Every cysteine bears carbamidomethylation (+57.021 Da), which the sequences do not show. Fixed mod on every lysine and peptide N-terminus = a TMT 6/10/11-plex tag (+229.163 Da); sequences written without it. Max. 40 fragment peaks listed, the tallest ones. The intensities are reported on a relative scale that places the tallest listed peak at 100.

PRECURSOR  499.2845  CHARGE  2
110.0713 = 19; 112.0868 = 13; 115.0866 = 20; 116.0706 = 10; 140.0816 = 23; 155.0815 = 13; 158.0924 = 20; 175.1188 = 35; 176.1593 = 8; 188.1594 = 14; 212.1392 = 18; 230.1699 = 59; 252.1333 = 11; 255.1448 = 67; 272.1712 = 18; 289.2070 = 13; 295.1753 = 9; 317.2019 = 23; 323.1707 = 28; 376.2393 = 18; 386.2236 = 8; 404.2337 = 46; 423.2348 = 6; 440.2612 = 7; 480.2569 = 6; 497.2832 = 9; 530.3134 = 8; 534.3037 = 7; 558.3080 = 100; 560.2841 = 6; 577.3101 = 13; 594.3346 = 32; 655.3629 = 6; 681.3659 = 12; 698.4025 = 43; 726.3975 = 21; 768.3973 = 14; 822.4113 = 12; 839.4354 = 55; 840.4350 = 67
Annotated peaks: 175.1188 (y1 +R); 272.1712 (y2 +P); 440.2612 (y4 +PA); 497.2832 (y5 +G); 594.3346 (y6 +P); 681.3659 (y7 +S); 317.2019 (b1 +S); 404.2337 (b2 +S); 558.3080 (b4 +PG); 655.3629 (b5 +P); 726.3975 (b6 +A); 158.0924 (y1-NH3); 255.1448 (y2-NH3); 423.2348 (y4-NH3); 480.2569 (y5-NH3); 577.3101 (y6-NH3); 386.2236 (b2-H2O); 289.2070 (a1); 376.2393 (a2); 530.3134 (a4); 698.4025 (a6); 155.0815 (int(PG)); 252.1333 (int(PGP)); 323.1707 (int(PGPA)); 112.0868 (imm(R-NH3)); 230.1699 (cleaved tag)
ID: SSPGPAPR, secure, 99%
Modified residues: only the fixed ones
Formula: C40[13C]4H73N12[15N]O13
Theoretical neutral mass: 996.5555 Da
Precursor error: -1.1 ppm
Bonds covered: 7 of 7
Protein match: Transmembrane protein 245 (TMEM245, Q9H330)
Position in protein: 15-22
Protein's organism: Homo sapiens
Residues the ladder does not order: none

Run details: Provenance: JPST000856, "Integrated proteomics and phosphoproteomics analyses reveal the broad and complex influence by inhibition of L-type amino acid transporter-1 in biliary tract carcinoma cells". The sample material stems from Homo sapiens. Sample details: strain: KKU-100; material: biliary tract cancer cells; extract: whole proteome. The digest was prepared with trypsin. The spectra were recorded on Q Exactive.